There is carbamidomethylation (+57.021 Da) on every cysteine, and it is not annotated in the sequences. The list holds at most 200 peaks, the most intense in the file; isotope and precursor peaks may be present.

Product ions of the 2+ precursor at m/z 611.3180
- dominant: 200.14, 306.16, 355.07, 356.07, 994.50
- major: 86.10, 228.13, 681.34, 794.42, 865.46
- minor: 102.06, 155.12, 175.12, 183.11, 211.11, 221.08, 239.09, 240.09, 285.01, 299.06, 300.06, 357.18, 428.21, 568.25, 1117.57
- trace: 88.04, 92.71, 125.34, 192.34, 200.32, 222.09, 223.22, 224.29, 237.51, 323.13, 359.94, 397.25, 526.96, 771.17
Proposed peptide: NLEALLFDMR
Chance of being right: 99%
Mods: none | Theoretical neutral mass: 1220.6223 Da | Mass error: -0.7 ppm | Matched intensity: 67% | Bonds covered: 7 of 9 | Protein: Putative DNA repair helicase XPD (xpd, A0A060HGS1) | Residues: 290-299 | Neutral mass: 1220.621 Da
What each peak is:
| m/z | ion |
|---|---|
| 200.14 | a2 |
| 306.16 | y2 |
| 994.50 | y8 |
| 228.13 | b2 |
| 681.34 | y5 |
| 86.10 | imm(L/I) |
| 865.46 | y7 |
| 794.42 | y6 |
| 357.18 | b3 |
| 102.06 | imm(E) |
| 568.25 | y4 |
| 175.12 | y1 |
| 428.21 | b4 |
| 211.11 | b2-NH3 |
| 88.04 | imm(D) |

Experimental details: The sample was prepared from Nitrososphaera viennensis EN76. The study examines how the soil ammonia-oxidizing archaeon Nitrososphaera viennensis responds to copper limitation induced by the chelator TETA. Transcriptomics compared copper-limited and copper-replete cultures. Proteomics covered only two copper-limited cultures harvested on day 13, with no control proteomes. Experimental condition: strain: EN76; material: cells; treatment: copper limitation (TETA chelator); time: 13 days; extract: TRIzol protein extract. Digestion of the proteins employed trypsin. Instrument used: Q Exactive Plus. Where isotope peaks gave a fragment's charge, it was converted to its singly charged m/z.